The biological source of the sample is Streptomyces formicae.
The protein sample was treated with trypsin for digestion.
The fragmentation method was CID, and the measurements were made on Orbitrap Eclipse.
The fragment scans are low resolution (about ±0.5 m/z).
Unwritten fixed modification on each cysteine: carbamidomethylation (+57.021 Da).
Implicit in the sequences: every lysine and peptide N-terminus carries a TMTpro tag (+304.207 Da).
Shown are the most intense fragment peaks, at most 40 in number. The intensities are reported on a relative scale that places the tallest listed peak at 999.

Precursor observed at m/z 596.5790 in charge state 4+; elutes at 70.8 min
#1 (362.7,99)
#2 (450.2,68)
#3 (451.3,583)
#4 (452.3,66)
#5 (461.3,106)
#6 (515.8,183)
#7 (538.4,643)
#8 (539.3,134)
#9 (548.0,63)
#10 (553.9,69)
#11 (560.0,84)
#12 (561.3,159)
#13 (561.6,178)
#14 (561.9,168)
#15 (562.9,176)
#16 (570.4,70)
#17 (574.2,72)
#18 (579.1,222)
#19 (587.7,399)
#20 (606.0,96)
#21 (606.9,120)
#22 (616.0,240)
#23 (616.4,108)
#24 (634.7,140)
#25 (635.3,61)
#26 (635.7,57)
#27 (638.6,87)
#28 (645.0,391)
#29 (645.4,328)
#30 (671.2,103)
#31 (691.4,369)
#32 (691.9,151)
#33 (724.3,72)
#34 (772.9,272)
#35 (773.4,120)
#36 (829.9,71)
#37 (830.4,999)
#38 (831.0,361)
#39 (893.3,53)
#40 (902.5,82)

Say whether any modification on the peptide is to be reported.
Nope.

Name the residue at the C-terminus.
It is lysine (K).

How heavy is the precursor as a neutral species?
It comes to 2382.287 Da, via (m/z − 1.00728) × 4.

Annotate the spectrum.
y1	451.3
y2	538.4
y3	724.3
b5²⁺	570.4
b6²⁺	634.7
b7²⁺	691.4
b8²⁺	772.9
b9²⁺	830.4
y1 13C	452.3
y2 13C	539.3

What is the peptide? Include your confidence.
KATDDELYDWSK [99%]